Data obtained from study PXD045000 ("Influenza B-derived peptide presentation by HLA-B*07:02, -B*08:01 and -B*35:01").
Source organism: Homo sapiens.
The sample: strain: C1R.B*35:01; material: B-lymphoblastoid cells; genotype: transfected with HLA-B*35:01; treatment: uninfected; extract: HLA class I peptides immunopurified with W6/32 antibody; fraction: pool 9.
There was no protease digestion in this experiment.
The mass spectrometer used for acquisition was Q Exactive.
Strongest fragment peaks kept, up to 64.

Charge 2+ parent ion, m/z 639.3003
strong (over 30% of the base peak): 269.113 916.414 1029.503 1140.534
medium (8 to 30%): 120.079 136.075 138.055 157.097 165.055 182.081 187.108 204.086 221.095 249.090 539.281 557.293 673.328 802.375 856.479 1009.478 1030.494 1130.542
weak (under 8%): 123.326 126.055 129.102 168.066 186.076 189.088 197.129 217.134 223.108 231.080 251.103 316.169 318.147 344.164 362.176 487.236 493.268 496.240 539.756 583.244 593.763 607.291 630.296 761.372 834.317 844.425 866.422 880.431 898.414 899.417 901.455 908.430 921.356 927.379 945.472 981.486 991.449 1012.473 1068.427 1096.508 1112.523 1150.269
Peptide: M(+15.99)TLNERFTSY - high, 99%
PTMs: oxidation on M1 | Precursor mass error: +8.0 ppm | Intensity explained: 62% | Bonds covered: 9 of 9 | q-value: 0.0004 | Protein: Bcl-2-associated transcription factor 1 (BCLAF1, Q9NYF8) | Protein positions: 626-635 | Residues the ladder does not order: none
Fragment assignments:
182.081 → y1 +Y
269.113 → y2 +S
673.328 → y5 +RFT
802.375 → y6 +E
916.414 → y7 +N
1029.503 → y8 +L
1130.542 → y9 +T
249.090 → b2 +M(+15.99)T
362.176 → b3 +L
761.372 → b6 +NER
908.430 → b7 +F
1009.478 → b8 +T
1096.508 → b9 +S
251.103 → y2-H2O
898.414 → y7-H2O
1012.473 → y8-NH3
1112.523 → y9-H2O
231.080 → b2-H2O
344.164 → b3-H2O
844.425 → b7-CH4SO
945.472 → b8-CH4SO
496.240 → b8-H2O++
539.756 → b9-H2O++
221.095 → a2
880.431 → a7
981.486 → a8
630.296 → precursor-H2O++
189.088 → int. TS
120.079 → immonium F
136.075 → immonium Y